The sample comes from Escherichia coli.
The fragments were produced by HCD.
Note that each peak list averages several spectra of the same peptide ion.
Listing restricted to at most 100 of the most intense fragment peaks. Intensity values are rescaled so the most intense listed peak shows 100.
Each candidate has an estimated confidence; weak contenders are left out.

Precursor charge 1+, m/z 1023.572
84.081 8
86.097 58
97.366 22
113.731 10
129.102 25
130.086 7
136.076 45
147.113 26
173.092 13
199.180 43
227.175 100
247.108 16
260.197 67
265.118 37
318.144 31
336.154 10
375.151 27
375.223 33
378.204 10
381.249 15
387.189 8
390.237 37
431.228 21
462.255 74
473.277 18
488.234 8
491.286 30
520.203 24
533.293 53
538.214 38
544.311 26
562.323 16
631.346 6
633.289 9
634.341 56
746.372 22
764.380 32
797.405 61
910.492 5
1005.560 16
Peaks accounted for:
Imm-K-NH3: 84.081
Imm-L/I: 86.097
y1-H2O: 129.102
Imm-Y: 136.076
y1: 147.113
int. TA: 173.092
a2: 199.180
b2: 227.175
int. YT-H2O: 247.108
y2: 260.197
int. YT: 265.118
int. YTA-H2O: 318.144
int. YTA: 336.154
int. TASD: 375.151
y3: 375.223
int. IYT: 378.204
int. ASDL: 387.189
b3: 390.237
y4: 462.255
b4-H2O: 473.277
b4: 491.286
y5: 533.293
b5-H2O: 544.311
b5: 562.323
b6-H2O: 631.346
y6: 634.341
b7-H2O: 746.372
b7: 764.380
y7: 797.405
y8: 910.492
p-H2O: 1005.560
Candidates:
#1 LIYTASDLK	near certain
Theoretical neutral mass: 1022.5648 Da | Matched intensity: 87% | Protein: 3-hydroxydecanoyl-[acyl-carrier-protein] dehydratase (fabA, P0A6Q3) | Protein's organism: Escherichia coli | Order not shown by the fragments: none